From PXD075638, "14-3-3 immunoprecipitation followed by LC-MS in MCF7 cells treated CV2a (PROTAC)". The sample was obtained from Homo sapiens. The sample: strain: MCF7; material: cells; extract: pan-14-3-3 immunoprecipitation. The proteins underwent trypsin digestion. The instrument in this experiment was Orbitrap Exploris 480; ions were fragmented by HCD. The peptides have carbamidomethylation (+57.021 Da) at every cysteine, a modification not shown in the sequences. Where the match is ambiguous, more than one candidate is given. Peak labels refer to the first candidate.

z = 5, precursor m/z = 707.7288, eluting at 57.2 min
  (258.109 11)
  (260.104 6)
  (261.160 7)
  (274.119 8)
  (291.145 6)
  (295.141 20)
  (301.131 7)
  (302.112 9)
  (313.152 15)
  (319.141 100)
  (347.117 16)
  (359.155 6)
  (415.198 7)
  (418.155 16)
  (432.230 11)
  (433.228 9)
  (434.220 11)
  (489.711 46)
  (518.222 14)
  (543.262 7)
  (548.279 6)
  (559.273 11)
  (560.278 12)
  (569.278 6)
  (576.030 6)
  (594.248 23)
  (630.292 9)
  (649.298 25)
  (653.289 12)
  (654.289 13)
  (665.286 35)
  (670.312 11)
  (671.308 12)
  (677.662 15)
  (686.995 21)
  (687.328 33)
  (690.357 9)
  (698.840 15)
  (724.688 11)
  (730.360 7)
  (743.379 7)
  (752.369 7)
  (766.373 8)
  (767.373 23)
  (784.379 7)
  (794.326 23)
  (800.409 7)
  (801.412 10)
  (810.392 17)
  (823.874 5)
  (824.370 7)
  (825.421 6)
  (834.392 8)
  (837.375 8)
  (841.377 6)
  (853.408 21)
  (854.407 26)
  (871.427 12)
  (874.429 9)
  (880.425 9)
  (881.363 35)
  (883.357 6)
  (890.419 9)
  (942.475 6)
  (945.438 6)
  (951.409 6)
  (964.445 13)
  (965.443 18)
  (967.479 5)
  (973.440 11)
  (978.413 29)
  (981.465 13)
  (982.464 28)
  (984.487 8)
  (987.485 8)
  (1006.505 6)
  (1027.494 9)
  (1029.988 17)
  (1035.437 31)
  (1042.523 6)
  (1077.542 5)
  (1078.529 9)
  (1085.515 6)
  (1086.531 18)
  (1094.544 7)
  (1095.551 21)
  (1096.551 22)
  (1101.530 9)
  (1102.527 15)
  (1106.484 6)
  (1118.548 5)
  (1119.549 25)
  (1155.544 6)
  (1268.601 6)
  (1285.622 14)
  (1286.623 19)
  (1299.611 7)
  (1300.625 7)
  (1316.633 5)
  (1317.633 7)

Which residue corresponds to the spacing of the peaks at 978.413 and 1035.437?
Difference 57.024, in line with glycine (G) (residue mass 57.021).

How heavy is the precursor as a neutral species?
3533.608 Da, from (m/z − 1.00728) × 5.

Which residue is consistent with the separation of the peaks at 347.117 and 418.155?
The observed gap, 71.038, agrees with the residue mass of alanine (A), 71.037.

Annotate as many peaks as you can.
434.22 y3+ +CVR; 594.25 y4+ +C; 665.29 y5+ +A; 794.33 y6+ +E; 881.36 y7+ +S; 978.41 y8+ +P; 489.71 y8++; 1035.44 y9+ +G; 518.22 y9++; 1106.48 y10+ +A; 1300.63 y23++; 347.12 b2+ +CW; 418.16 b3+ +A; 823.87 b14++; 630.29 b16+++ +LE; 973.44 b17++ +G; 649.30 b17+++; 1029.99 b18++ +L; 687.00 b18+++; 1086.53 b19++ +L; 724.69 b19+++; 767.37 b20+++ +Q; 810.39 b21+++ +E; 964.45 b17-H2O++; 258.11 int. EAG; 313.15 int. AGPS; 687.33 b18+++ iso1; 824.37 b14++ iso1

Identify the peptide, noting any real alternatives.
1) CWAPHPADRPSFSHLEGLLQEAGPSEACCVR, 0.99

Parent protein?
Non-receptor tyrosine-protein kinase TNK1 (TNK1, Q13470), residues 359 to 389.

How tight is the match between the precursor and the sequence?
Calculated m/z: 707.7278; error: +1.4 ppm.